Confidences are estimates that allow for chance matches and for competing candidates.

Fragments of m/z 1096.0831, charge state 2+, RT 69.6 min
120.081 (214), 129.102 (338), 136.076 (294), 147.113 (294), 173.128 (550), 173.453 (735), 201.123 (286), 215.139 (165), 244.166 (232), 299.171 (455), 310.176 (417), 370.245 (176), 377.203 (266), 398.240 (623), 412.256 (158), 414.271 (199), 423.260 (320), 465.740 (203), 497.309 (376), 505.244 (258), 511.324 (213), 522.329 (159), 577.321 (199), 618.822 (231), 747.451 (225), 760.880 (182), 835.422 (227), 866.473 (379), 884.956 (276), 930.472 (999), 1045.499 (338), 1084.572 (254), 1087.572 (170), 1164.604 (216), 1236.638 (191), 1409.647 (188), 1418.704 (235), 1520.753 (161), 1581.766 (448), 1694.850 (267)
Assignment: VVGAAVIYNDQEELLTVTEK
Assignment confidence: 0.90
Modified residues: none
Elemental formula: C97H159N23O34
Calculated mass: 2190.1420 Da
Precursor error: +4.4 ppm
Explained intensity: 34%
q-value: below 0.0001
Neutral mass: 2190.152 Da
Residues whose order the peaks leave open: V1-A5, N9-L15, T16-V17, T18-E19
Peak identities:
- y1, 147.113
- y3, 377.203
- y5, 577.321
- y12, 1418.704
- y13, 1581.766
- y14, 1694.850
- b5, 398.240
- b6, 497.309
- y1-H2O, 129.102
- a5, 370.245
- parent-NH3++, 1087.572
- internal VGAA, 299.171
- imm Y, 136.076

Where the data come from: Species listed for the study: Sulfurospirillum multivorans and Sulfurospirillum cavolei NBRC 109482. The sample: material: cells; extract: crude extract, short SDS gel cleanup. The sample was digested using trypsin. Spectra were recorded on Orbitrap Fusion using HCD fragmentation.